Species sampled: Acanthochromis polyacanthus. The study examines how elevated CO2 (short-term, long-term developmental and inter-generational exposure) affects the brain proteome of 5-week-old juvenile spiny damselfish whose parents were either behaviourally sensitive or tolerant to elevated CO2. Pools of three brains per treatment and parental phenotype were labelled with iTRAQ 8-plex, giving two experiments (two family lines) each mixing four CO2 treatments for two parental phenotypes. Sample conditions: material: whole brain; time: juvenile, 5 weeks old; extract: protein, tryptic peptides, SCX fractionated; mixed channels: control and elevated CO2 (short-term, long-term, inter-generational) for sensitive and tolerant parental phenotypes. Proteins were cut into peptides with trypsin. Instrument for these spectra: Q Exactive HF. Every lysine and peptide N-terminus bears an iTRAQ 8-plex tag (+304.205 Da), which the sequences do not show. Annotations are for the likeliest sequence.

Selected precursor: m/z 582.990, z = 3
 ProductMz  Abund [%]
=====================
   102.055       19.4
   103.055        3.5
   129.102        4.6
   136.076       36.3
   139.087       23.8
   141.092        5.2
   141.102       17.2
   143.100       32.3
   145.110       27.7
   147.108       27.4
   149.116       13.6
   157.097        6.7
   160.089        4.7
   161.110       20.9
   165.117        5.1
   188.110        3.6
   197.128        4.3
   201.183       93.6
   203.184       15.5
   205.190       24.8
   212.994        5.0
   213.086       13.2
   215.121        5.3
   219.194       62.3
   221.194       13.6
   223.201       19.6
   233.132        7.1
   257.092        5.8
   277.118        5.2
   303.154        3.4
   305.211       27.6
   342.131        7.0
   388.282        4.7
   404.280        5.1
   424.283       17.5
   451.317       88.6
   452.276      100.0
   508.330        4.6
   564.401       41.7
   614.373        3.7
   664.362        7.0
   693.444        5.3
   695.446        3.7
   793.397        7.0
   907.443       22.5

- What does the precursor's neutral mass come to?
  The neutral mass is 1745.948 Da, from (m/z − 1.00728) × 3.

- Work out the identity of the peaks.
  451.317 (y(1)); 564.401 (y(2)); 693.444 (y(3)); 452.276 (b(1)); 664.362 (b(3)); 793.397 (b(4)); 907.443 (b(5)); 424.283 (a(1)); 342.131 (internal-PDE); 102.055 (imm E); 305.211 (cleaved tag)

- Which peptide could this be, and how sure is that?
  FPDENFELK (99%)

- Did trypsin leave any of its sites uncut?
  No missed sites.

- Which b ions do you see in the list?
  b1, b3, b4 and b5.

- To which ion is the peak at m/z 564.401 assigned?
  m/z 564.401 is due to y(2), that is, the last 2 residues (LK), charge 1+.

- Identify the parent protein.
  Peptidyl-prolyl cis-trans isomerase (A0A3Q1GVX0), residues 111 to 119.